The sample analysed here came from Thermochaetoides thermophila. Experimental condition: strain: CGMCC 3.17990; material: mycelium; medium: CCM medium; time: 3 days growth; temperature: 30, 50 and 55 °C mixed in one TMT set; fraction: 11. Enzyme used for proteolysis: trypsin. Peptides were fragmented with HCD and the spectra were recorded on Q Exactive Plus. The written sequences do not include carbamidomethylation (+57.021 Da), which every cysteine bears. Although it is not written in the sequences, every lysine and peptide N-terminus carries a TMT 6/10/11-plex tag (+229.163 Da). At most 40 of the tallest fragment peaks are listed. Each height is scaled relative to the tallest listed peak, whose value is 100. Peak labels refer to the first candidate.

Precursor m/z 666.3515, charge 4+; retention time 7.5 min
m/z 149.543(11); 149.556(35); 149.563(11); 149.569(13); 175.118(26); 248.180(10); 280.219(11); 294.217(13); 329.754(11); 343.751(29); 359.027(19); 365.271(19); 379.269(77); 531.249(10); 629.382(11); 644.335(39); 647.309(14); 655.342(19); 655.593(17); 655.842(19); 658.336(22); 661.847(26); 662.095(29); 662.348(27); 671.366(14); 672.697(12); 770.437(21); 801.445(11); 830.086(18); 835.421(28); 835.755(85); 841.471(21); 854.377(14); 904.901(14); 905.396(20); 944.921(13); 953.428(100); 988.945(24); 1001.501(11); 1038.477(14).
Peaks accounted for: 175.118 = y1, 647.309 = y6, 905.396 = y8, 531.249 = y9^2, 854.377 = y15^2, 904.901 = y16^2, 953.428 = y17^2, 988.945 = y18^2, 1038.477 = y19^2, 294.217 = b1^2, 343.751 = b2^2, 379.269 = b3^2, 629.382 = b8^2, 801.445 = b11^2, 672.697 = b14^3, 830.086 = b19^3, 944.921 = y17-17^2, 661.847 = precursor-18^4, 662.095 = precursor-17^4, 662.348 = precursor-17^4 13C
Sequence: KVAPTSSQNTEREESAQGER (very strong)
Calculated monoisotopic mass: 2661.3724 Da
Precursor mass error: +1.7 ppm
Intensity explained: 53%
Cleavages seen: 10 of 19
Protein match: Uncharacterized protein (CTHT_0019470, G0S331)
Species: Chaetomium thermophilum
Neutral mass: 2661.377 Da
Order not shown by the fragments: S6-Q8, N9-E11, S15-E19